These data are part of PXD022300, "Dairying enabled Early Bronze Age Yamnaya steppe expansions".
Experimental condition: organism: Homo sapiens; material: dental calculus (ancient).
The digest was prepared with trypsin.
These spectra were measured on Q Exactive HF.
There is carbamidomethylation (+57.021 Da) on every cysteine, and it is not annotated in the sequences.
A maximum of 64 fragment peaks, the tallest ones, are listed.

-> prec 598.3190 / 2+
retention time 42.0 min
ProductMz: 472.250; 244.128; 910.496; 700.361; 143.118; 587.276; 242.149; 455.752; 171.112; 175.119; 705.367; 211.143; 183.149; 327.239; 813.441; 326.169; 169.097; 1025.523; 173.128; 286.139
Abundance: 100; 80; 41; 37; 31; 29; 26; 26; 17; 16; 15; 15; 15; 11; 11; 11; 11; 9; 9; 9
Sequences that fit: {"AVDPLLDPAER": "99%"}
Modified residues: none; Share of listed intensity explained: 73%; Bond coverage: 7 of 10; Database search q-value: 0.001; Measured neutral mass: 1194.623 Da
Marked peaks: 472.250 [y(4)]; 910.496 [y(8)]; 700.361 [y(6)]; 143.118 [a(2)]; 587.276 [y(5)]; 455.752 [y(8)++]; 171.112 [b(2)]; 175.119 [y(1)]; 211.143 [internal PL]; 183.149 [internal PL-CO]; 813.441 [y(7)]; 326.169 [internal DPL]; 169.097 [internal PA]; 1025.523 [y(9)]; 286.139 [b(3)]